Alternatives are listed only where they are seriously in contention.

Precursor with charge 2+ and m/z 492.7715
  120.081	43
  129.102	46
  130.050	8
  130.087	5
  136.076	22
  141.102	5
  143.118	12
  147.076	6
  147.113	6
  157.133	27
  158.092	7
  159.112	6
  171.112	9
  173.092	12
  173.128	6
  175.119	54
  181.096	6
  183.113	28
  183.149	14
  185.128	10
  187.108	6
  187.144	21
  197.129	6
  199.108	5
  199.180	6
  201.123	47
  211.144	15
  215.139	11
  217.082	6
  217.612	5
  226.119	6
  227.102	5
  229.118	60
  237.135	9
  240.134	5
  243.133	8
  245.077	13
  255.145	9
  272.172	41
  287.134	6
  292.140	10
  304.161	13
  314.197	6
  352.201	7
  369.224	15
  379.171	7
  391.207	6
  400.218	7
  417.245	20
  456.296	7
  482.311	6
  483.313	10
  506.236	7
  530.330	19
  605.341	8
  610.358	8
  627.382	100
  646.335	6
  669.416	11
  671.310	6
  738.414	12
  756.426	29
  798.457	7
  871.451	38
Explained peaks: 175.12 = y1, 304.16 = y2, 417.25 = y3, 530.33 = y4, 627.38 = y5, 314.20 = y5(2+), 756.43 = y6, 871.45 = y7, 229.12 = b2, 158.09 = y1-NH3, 287.13 = y2-NH3, 400.22 = y3-NH3, 610.36 = y5-NH3, 738.41 = y6-H2O, 201.12 = a2, 183.15 = internal PL-CO, 199.11 = internal EP-CO, 211.14 = internal PL, 215.14 = internal LE-CO, 217.08 = internal DE-CO, 227.10 = internal EP, 243.13 = internal LE, 245.08 = internal DE
Putative IDs:
- IDEPLLER	99%
Mods: none
Molecular formula: C43H73N11O15
Mass error: -0.3 ppm
Residues whose order the peaks leave open: none

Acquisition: Conditions of this sample: organism: Alternaria alternata; material: resting conidia. The digesting enzyme was trypsin. These spectra were measured on Q Exactive.